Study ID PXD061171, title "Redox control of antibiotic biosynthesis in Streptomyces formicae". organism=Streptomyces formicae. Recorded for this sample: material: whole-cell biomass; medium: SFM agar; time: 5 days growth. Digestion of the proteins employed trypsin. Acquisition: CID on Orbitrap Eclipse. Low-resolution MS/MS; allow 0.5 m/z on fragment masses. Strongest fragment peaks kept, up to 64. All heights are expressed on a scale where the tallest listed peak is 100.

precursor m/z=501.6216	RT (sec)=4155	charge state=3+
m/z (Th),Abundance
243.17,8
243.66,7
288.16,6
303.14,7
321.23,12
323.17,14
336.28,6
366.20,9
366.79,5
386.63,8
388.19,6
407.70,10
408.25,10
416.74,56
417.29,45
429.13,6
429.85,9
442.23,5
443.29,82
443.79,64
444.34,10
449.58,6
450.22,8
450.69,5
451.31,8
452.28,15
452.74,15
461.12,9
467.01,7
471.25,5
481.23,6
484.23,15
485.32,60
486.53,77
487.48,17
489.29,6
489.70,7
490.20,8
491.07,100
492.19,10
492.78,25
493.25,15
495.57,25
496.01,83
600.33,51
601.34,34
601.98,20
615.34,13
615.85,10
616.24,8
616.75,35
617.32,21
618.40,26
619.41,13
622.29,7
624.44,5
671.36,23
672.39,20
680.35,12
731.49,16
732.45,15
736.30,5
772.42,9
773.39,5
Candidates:
1) (+304.21)-LAELTADPAAAR (prob. 0.99)
Calculated mass: 1501.8425 Da; Error: +0.3 ppm; Explained intensity: 33%; Cleavages seen: 7 of 11; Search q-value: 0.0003; Measured neutral mass: 1501.843 Da; Order not fixed by the main ion series: L1-A2, A9-R12
Annotation:
y5(2+): 243.17
y7(2+): 336.28
y8(2+): 386.63
y4: 388.19
y9(2+): 443.29
b6(2+): 452.28
y5: 485.32
b2: 489.29
precursor-18(3+): 496.01
y6: 600.33
b3: 618.40
b3+i: 619.41
y7: 671.36
b4: 731.49
y8: 772.42
y8+i: 773.39